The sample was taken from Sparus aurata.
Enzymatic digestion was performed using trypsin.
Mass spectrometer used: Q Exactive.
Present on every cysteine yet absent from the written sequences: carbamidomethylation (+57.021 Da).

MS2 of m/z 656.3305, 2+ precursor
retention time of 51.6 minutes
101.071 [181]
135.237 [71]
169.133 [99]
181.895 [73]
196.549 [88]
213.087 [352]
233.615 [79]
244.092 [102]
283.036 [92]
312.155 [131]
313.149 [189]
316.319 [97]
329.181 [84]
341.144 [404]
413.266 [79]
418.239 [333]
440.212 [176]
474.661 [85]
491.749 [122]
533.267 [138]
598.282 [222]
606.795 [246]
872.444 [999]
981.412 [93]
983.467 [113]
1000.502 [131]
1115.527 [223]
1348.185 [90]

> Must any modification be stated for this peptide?
No, none.

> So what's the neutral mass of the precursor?
By the relation M = (m/z − 1.00728) × 2, M is 1310.646 Da.

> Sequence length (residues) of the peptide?
Residues: 12.

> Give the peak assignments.
y4 at 418.239, y5 +D at 533.267, y8 +PEL at 872.444, y9 +Q at 1000.502, y10 +D at 1115.527, y11 2+ +P at 606.795, b3 +VPD at 312.155, b4 +Q at 440.212, y9-NH3 at 983.467, y9-H2O 2+ at 491.749, y11-NH3 2+ at 598.282, a2 at 169.133, int(PD) at 213.087, int(DQ) at 244.092, int(PDQ) at 341.144, imm(Q) at 101.071

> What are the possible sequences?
{"VPDQPELDSVGR": "almost certain"}

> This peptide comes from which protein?
Carboxypeptidase A4 (CPA2, A0A671TW43), residues 356 to 367.

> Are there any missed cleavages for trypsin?
It has none.

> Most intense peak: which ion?
The ion y8 accounts for m/z 872.444: the last 8 residues (PELDSVGR), charge 1+.

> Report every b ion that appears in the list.
b3 and b4.